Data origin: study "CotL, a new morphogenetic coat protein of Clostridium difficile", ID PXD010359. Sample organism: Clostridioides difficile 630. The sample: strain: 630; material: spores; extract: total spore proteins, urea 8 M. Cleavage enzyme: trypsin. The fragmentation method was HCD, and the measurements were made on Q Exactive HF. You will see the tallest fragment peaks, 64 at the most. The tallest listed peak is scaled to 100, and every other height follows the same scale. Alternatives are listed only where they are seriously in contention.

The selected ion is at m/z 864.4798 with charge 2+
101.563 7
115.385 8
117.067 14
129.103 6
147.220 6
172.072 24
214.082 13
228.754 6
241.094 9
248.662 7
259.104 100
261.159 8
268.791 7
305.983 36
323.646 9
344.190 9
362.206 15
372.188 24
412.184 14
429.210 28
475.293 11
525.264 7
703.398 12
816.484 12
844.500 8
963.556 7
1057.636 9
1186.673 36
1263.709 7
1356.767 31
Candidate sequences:
1) [Carbamidomethyl]-SNIGIEQLIEVITNK 0.70
Neutral mass: 1726.945 Da
Peaks accounted for:
101.563 7 unassigned
115.385 8 unassigned
117.067 14 a1
129.103 6 y1-H2O
147.220 6 unassigned
172.072 24 unassigned
214.082 13 unassigned
228.754 6 unassigned
241.094 9 b2-H2O
248.662 7 unassigned
259.104 100 b2
261.159 8 y2
268.791 7 unassigned
305.983 36 unassigned
323.646 9 unassigned
344.190 9 a3
362.206 15 y3
372.188 24 b3
412.184 14 b4-NH3
429.210 28 b4
475.293 11 y4
525.264 7 b5-NH3
703.398 12 y6
816.484 12 y7
844.500 8 unassigned
963.556 7 unassigned
1057.636 9 y9
1186.673 36 y10
1263.709 7 unassigned
1356.767 31 y12